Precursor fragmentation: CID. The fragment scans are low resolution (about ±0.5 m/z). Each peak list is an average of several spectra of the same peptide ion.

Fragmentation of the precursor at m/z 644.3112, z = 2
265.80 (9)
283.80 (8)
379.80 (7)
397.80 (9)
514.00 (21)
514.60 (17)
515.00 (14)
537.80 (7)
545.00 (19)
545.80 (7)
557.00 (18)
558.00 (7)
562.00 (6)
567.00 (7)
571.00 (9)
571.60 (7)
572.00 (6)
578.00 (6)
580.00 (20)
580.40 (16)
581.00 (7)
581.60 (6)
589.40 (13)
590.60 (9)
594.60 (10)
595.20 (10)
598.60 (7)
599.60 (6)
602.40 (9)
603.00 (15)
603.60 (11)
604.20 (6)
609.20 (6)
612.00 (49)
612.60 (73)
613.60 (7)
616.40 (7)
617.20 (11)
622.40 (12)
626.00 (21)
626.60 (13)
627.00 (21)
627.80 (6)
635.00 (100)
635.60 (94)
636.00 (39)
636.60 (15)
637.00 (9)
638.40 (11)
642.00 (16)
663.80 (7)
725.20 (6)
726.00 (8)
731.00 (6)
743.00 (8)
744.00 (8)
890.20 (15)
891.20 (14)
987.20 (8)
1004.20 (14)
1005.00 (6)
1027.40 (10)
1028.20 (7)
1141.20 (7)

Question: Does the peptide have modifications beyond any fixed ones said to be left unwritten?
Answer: Yes, the following: oxidation on M1.

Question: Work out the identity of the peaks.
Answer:
| m/z | ion |
|---|---|
| 283.80 | y(2) |
| 557.00 | y(5) |
| 743.00 | y(7) |
| 890.20 | y(8) |
| 1027.40 | y(9) |
| 514.00 | y(9)(2+) |
| 397.80 | b(3) |
| 545.00 | b(4) |
| 731.00 | b(6) |
| 1004.20 | b(9) |
| 1141.20 | b(10) |
| 725.20 | y(7)-H2O |
| 726.00 | y(7)-NH3 |
| 379.80 | b(3)-H2O |
| 626.00 | b(5)-H2O or y(6)-H2O |
| 635.00 | precursor-H2O(2+) |
| 558.00 | y(5) 13C |

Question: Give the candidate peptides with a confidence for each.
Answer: M[+15.9949]IHFVSGSEHK [98%]